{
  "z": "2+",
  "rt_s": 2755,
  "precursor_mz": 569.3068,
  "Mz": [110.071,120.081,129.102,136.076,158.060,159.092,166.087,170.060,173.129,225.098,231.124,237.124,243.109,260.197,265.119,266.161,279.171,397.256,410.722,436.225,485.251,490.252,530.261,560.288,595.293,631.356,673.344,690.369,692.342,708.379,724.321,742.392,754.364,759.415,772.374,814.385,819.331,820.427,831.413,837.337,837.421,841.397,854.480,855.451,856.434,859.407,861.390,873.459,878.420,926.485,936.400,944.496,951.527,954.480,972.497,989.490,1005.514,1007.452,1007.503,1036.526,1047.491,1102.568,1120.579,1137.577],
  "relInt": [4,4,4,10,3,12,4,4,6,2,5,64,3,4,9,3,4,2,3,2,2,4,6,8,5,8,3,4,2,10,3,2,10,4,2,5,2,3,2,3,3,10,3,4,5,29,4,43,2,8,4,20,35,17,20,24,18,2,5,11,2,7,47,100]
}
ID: WPDDKVHKL
Posterior probability: 90%
Chemical formula: C53H80N14O14
Monoisotopic mass: 1136.5978 Da
Precursor error: +1.1 ppm
Intensity explained: 14%
Bonds covered: 4 of 8
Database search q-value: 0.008
Source protein: Probable bifunctional dTTP/UTP pyrophosphatase/methyltransferase protein (ASMTL, O95671)
Order not fixed by the main ion series: D3-V6, K8-L9
Interpreted peaks: 110.071 [H immonium] | 159.092 [W immonium] | 260.197 [y2] | 397.256 [y3] | 724.321 [b6-17] | 854.480 [y7] | 861.390 [b7-17] | 878.420 [b7] | 951.527 [y8] | 989.490 [b8-17]
Looks chimeric with: TYNQKHSLF [z=2] - 166.087 [y1] | 265.119 [b2] | 279.171 [y2] | 631.356 [y5] | 759.415 [y6] | 772.374 [b6] | 859.407 [b7] | 873.459 [y7] | 972.497 [b8] | 1036.526 [y8]

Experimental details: The origin of the sample is Homo sapiens. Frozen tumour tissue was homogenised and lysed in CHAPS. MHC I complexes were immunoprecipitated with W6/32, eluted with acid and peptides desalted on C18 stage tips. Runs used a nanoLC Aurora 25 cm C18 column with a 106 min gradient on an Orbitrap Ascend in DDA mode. Sample details: material: primary tumor tissue (large intestine); clinical group: colorectal adenocarcinoma; extract: HLA class I peptides (W6/32 immunoprecipitation). Enzyme: none (no digestion step). Data were collected on Orbitrap Ascend.